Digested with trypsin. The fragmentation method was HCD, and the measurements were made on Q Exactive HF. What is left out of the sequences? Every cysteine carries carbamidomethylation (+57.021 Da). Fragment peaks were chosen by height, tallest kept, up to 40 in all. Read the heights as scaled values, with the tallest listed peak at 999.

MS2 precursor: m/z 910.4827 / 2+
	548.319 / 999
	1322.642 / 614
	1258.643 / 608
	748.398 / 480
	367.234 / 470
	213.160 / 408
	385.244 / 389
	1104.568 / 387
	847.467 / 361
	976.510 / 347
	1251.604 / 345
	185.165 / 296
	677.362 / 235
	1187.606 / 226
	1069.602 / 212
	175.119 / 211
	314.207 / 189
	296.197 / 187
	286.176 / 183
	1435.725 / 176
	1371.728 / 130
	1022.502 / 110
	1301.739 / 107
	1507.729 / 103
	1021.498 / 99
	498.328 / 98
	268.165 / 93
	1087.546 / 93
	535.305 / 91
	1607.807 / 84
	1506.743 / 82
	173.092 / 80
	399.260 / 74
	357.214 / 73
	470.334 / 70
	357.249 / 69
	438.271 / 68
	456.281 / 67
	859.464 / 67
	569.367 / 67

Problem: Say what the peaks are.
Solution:
175.119  y1 +R
548.319  y4 +PYI
677.362  y5 +E
748.398  y6 +A
847.467  y7 +V
976.510  y8 +E
1104.568  y9 +Q
1251.604  y10 +M(ox)
1322.642  y11 +A
1435.725  y12 +I
1607.807  y14 +TA
213.160  b2 +VL
314.207  b3 +T
385.244  b4 +A
498.328  b5 +I
569.367  b6 +A
1087.546  y9-NH3
1187.606  y10-CH4SO
1258.643  y11-CH4SO
1371.728  y12-CH4SO
296.197  b3-H2O
367.234  b4-H2O
185.165  a2
357.249  a4
470.334  a5
173.092  int TA
268.165  int LTA-H2O
286.176  int LTA
357.214  int TAIA
399.260  int LTAI

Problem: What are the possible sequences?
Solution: VLTAIAM(ox)QEVAEPYIR 0.99

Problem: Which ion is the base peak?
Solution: m/z 548.319 represents y4, namely the last 4 residues (PYIR), charge 1+.

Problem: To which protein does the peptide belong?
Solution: Uridylate kinase (pyrH, P74457), residues 118 to 133.